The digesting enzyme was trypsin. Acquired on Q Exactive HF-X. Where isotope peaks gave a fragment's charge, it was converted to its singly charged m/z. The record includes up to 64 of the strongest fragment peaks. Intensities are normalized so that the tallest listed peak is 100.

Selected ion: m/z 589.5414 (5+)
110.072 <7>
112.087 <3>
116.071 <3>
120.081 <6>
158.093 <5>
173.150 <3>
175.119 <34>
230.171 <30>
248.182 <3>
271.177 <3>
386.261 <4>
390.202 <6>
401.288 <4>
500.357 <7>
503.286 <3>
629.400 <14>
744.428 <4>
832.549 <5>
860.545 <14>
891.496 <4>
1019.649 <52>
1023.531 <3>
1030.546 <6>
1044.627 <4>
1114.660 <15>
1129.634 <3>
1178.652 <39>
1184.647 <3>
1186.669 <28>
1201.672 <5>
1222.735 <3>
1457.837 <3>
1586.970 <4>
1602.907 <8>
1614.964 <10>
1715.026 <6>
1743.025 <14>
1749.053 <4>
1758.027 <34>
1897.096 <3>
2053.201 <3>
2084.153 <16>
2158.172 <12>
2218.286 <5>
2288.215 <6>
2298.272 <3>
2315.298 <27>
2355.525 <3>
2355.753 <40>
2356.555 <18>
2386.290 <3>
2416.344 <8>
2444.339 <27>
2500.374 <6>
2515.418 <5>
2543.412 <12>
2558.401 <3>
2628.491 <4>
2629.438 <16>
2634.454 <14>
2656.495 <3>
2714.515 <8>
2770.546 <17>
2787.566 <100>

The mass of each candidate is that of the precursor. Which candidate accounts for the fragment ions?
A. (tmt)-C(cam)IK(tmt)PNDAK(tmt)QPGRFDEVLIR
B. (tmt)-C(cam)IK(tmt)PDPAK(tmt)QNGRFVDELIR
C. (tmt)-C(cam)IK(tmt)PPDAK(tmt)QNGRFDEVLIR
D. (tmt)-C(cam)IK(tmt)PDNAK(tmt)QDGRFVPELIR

Candidate A, (tmt)-C(cam)IK(tmt)PNDAK(tmt)QPGRFDEVLIR.

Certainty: 0.99
Ion assignments: 175.119 [y1] | 401.288 [y3] | 500.357 [y4] | 629.400 [y5] | 744.428 [y6] | 891.496 [y7] | 1201.672 [y10] | 1758.027 [y13] | 2084.153 [y16] | 390.202 [b1] | 503.286 [b2] | 860.545 [b3] | 1186.669 [b6] | 1614.964 [b8] | 1743.025 [b9] | 1897.096 [b11] | 2053.201 [b12] | 2315.298 [b14] | 2444.339 [b15] | 2543.412 [b16] | 2656.495 [b17] | 158.093 [y1-NH3] | 271.177 [y2-NH3] | 1184.647 [y10-NH3] | 2298.272 [b14-NH3] | 832.549 [a3] | 1586.970 [a8] | 1715.026 [a9] | 2416.344 [a15] | 2515.418 [a16] | 2628.491 [a17] | 112.087 [immonium R-NH3] | 120.081 [immonium F] | 230.171 [cleaved tag]